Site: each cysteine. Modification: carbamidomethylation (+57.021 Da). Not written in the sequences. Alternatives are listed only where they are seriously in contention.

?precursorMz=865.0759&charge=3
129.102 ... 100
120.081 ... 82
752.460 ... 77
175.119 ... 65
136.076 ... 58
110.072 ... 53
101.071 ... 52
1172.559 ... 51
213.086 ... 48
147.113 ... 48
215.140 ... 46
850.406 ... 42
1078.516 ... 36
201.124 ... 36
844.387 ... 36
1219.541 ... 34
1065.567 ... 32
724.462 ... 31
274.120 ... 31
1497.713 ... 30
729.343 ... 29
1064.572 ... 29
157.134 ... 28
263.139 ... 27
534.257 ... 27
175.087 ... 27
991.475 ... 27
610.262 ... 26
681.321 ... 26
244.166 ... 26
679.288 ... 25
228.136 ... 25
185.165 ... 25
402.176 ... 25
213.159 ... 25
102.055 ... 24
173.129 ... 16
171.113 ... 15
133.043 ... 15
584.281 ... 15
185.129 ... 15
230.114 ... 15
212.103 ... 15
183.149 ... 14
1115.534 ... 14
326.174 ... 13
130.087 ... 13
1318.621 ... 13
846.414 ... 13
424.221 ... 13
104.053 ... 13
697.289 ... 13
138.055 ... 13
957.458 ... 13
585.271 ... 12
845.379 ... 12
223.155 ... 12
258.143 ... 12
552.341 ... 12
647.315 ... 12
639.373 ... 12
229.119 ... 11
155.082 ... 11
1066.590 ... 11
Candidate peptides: {"(carb)-HGDSVASLGTQPDLGSALYQENYK": "90%"}
Modifications: carbamylation on the N-terminus
Elemental formula: C111H169N31O41
Protein match: Methylcrotonoyl-CoA carboxylase beta chain, mitochondrial (MCCC2, Q9HCC0)
Residues: 24-47
Protein's organism: Homo sapiens
Peak identities: y1 147.113, y3 424.221, y5 681.321, y6 844.387, y7 957.458, y9 1115.534, y10 1172.559, y13 1497.713, b6 610.262, b7 697.289, y1-H2O 129.102, y1-NH3 130.087, b7-H2O 679.288, internal SVA 258.143, internal PDL 326.174, internal LYQE 534.257, imm(Q) 101.071, imm(E) 102.055, imm(H) 110.072, imm(Y) 136.076

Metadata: Source species: Homo sapiens. Conditions of this sample: material: liver tissue; method: LC-MS/MS, Q Exactive HF. Peptide fragmentation: HCD.